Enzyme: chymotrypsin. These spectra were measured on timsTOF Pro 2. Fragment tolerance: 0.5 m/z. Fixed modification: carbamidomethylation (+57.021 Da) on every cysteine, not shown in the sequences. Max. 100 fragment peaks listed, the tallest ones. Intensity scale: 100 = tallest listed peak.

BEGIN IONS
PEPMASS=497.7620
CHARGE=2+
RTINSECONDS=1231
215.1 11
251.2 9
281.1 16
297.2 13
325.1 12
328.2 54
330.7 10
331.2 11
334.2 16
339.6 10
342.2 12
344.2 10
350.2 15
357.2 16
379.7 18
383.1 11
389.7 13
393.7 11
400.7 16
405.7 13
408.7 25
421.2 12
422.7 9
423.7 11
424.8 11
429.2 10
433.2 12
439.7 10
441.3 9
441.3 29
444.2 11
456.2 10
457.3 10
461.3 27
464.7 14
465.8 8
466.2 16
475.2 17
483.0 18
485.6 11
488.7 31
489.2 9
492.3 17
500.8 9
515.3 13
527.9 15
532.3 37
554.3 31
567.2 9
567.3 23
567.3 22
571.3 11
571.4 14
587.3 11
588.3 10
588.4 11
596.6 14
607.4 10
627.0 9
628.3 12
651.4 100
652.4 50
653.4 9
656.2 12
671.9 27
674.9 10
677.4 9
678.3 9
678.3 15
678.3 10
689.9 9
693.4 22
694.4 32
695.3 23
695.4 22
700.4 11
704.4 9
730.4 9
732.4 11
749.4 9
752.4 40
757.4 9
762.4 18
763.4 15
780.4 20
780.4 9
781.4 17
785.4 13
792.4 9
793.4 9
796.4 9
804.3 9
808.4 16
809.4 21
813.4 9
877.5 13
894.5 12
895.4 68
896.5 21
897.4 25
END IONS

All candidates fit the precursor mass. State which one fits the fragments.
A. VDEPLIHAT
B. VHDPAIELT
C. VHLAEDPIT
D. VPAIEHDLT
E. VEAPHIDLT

The answer is A. Ion matches (b and y): 9 for A, 3 for B, 4 for C, 3 for D and 4 for E.

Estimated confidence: confident
Peak labels: y3 +HAT = 328.2, y4 +I = 441.3, y5 +L = 554.3, y6 +P = 651.4, y7 +E = 780.4, y8 +D = 895.4, b2 +VD = 215.1, b3 +E = 344.2, precursor-H2O 2+ = 488.7, y6 M+1 = 652.4, y8 M+1 = 896.5